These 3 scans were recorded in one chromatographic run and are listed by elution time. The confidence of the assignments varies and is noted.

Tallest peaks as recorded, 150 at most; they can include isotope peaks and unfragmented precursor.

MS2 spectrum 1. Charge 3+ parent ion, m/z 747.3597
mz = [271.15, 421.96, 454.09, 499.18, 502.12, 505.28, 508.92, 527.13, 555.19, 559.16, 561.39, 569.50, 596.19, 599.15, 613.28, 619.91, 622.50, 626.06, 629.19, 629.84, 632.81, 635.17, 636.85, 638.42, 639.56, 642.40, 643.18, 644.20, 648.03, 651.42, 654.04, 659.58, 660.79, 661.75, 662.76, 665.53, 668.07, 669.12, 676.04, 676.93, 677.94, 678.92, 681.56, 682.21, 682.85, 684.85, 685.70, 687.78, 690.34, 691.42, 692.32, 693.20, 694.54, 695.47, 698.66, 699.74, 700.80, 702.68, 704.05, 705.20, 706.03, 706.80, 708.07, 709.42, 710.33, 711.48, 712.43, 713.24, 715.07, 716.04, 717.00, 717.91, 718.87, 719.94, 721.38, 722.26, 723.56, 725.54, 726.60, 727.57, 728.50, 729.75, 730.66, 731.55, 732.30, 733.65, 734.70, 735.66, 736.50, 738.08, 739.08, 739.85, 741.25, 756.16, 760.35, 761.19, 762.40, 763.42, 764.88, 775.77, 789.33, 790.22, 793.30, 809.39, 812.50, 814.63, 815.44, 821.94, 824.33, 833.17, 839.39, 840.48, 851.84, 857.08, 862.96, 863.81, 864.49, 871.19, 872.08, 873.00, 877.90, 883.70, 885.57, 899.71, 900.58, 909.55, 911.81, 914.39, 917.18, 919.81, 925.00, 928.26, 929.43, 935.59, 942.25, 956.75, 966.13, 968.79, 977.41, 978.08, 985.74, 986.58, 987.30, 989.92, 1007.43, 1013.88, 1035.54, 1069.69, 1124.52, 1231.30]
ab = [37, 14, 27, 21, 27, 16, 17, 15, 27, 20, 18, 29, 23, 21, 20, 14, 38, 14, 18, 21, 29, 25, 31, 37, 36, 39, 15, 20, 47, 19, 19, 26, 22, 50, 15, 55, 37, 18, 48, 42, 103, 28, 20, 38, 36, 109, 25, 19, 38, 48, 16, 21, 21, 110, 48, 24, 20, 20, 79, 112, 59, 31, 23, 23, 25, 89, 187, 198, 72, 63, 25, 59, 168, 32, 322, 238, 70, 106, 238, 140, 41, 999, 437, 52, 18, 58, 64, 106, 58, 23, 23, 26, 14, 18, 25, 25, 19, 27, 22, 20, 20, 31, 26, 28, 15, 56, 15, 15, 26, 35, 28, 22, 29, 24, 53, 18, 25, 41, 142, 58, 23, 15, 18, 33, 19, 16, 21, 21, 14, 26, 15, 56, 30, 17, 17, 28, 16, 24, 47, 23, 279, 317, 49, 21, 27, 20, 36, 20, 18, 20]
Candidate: NGVDINTC(+57.02)NQNGLN(+0.98)GLHLASK (0.30); or NGVDINTC(+57.02)NQN(+0.98)GLNGLHLASK (0.20)
Identified fragments (first sequence):
m/z 271.15: b3
m/z 499.18: b5
m/z 613.28: b6
m/z 725.54: y7
m/z 985.74: y18++

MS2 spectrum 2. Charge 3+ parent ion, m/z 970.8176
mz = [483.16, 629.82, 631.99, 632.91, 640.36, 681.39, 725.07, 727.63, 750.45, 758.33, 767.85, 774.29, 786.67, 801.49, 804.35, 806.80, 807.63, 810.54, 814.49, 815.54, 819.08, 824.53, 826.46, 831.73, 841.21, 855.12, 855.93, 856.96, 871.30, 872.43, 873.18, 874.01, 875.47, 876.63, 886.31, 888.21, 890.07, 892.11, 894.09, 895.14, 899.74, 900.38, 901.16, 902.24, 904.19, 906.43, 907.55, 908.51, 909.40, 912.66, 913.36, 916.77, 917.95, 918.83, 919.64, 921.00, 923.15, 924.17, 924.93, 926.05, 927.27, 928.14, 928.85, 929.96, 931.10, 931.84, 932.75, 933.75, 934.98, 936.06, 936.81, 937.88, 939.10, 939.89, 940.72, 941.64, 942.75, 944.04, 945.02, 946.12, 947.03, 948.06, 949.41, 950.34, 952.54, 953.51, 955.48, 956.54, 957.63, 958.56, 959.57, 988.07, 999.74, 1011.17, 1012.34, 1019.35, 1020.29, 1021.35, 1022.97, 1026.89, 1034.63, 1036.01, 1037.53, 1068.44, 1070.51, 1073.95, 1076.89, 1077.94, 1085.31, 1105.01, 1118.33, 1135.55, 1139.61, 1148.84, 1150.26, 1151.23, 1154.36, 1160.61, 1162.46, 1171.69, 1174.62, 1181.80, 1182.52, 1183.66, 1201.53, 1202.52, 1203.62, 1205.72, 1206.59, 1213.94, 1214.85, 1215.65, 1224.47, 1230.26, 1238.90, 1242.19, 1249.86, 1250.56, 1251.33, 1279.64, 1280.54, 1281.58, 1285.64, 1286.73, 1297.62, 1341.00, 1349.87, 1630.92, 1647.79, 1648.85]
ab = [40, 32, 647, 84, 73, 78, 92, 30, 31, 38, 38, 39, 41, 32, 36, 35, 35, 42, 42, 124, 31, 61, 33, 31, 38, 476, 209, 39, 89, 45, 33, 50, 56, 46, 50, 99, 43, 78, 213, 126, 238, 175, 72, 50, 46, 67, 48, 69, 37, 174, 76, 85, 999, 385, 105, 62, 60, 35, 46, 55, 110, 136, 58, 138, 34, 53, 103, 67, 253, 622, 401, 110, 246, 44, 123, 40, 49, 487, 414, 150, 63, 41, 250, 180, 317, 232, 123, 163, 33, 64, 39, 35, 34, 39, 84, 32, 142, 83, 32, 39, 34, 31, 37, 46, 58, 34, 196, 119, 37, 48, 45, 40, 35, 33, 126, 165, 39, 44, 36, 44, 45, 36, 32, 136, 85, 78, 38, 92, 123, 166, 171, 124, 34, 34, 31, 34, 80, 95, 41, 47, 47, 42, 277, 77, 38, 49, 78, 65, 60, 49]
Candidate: LVQAAQM(+15.99)LQ(+0.98)SDPYSVPARDYLIDGSR (0.20); or LVQAAQ(+0.98)M(+15.99)LQSDPYSVPARDYLIDGSR (0.20); or LVQAAQM(+15.99)LQSDPYSVPARDYLIDGSR selected as M+1 (0.10)
Identified fragments (first sequence):
m/z 631.99: y11++
m/z 725.07: y13++
m/z 758.33: b7
m/z 855.12: y15++
m/z 871.30: b8
m/z 872.43: b8 13C
m/z 912.66: y16++
m/z 1020.29: y18++
m/z 1076.89: y19++
m/z 1205.72: y21-H2O++
m/z 1214.85: y21++
m/z 1250.56: y22++
m/z 1285.64: y23++

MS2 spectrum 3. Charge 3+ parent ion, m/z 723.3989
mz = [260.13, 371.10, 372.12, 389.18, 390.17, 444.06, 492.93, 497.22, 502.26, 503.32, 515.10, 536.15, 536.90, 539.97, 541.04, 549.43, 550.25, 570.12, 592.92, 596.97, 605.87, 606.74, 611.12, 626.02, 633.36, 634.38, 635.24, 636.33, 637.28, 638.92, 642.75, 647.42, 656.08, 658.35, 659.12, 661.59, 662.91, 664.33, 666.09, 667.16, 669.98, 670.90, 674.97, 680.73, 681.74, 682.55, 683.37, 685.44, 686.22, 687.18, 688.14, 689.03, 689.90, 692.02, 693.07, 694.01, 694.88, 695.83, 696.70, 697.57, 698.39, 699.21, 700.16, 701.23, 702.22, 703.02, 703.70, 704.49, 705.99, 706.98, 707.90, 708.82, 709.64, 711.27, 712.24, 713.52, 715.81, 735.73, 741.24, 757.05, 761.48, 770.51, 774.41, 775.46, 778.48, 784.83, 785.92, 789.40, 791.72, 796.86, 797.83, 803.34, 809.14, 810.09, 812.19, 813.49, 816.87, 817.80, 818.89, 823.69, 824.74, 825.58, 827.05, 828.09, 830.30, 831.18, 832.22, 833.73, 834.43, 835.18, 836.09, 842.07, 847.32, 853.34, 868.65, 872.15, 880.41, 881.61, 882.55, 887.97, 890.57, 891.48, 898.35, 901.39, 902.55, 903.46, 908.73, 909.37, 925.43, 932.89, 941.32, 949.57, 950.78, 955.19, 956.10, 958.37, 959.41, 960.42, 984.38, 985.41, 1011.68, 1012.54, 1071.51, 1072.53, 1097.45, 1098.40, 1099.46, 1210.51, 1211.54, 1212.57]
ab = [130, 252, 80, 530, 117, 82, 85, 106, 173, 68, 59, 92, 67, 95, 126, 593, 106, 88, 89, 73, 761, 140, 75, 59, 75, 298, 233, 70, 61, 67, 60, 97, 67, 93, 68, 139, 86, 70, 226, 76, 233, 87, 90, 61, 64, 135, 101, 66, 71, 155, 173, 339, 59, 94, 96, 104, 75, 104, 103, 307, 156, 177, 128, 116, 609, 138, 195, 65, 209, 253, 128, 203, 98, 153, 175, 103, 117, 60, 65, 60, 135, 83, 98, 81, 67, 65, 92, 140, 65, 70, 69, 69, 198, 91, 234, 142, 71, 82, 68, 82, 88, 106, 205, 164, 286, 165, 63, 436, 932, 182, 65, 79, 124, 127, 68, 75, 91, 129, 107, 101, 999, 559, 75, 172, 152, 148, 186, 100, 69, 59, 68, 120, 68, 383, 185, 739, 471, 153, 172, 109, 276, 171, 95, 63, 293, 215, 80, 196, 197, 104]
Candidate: (+57.02)-LTATAGDSPLLIGADNVLELK (0.40); or LTATAGD(+57.02)SPLLIGADNVLELK (0.30)
Identified fragments (first sequence):
m/z 260.13: y2
m/z 389.18: y3
m/z 390.17: y3 13C
m/z 444.06: b4
m/z 492.93: b10++
m/z 502.26: y4
m/z 503.32: y4 13C
m/z 515.10: b5
m/z 536.15: y10++
m/z 549.43: b11++
m/z 592.92: y11++
m/z 605.87: b12++
m/z 634.38: b13++
m/z 669.98: b14++
m/z 687.18: b7
m/z 697.57: y13++
m/z 741.24: y14++
m/z 830.30: y7
m/z 831.18: y7 13C
m/z 834.43: b17++
m/z 890.57: b18++
m/z 901.39: y8
m/z 955.19: b19++
m/z 958.37: y9
m/z 959.41: y9 13C
m/z 984.38: b10
m/z 985.41: b10 13C
m/z 1011.68: b20++
m/z 1071.51: y10
m/z 1072.53: y10 13C
m/z 1097.45: b11
m/z 1098.40: b11 13C
m/z 1210.51: b12

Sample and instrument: Proteolysis was carried out with trypsin. These are CID spectra. MS2 resolution: low (0.5 m/z tolerance).